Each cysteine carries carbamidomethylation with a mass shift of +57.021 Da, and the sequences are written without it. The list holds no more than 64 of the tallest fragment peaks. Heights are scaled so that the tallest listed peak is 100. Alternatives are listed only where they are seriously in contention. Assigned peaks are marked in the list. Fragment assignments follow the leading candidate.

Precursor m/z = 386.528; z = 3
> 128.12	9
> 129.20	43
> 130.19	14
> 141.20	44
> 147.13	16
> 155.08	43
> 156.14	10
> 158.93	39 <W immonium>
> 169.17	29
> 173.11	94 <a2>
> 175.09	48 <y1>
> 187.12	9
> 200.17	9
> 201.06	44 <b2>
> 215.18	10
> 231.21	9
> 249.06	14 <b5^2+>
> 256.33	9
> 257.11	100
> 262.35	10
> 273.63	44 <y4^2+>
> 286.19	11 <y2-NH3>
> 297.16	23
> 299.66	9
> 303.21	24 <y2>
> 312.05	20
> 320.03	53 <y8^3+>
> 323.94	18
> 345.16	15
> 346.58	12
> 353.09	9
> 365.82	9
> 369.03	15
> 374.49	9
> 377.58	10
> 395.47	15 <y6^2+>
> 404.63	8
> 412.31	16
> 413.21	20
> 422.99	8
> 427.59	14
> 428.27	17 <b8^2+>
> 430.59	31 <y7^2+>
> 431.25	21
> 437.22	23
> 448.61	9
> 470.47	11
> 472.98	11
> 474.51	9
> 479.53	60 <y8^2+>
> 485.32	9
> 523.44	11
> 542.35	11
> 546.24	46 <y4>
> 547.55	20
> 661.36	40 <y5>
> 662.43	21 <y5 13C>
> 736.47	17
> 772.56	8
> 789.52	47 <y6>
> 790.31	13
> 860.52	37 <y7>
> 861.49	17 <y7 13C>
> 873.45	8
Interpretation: AEPAQDGWKR
How sure: 99%
Formula: C50H76N16O16; Calculated mass: 1156.5625 Da; Explained intensity: 48%; Cleavages seen: 7 of 9; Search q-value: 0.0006; Protein match: Dienelactone hydrolase family protein (KEC54_10230, A0AAX3WMI3); Species: Methylorubrum extorquens; Precursor neutral mass: 1156.562 Da

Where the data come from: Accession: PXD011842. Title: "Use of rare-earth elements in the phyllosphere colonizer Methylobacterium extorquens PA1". Sample: Methylorubrum extorquens PA1. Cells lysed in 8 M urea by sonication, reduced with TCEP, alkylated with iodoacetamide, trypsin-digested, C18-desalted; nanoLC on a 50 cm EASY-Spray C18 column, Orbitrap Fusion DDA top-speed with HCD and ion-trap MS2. Peptides were produced with trypsin as the protease. Acquisition details: instrument Orbitrap Fusion, fragmentation HCD. Fragment tolerance: 0.5 m/z.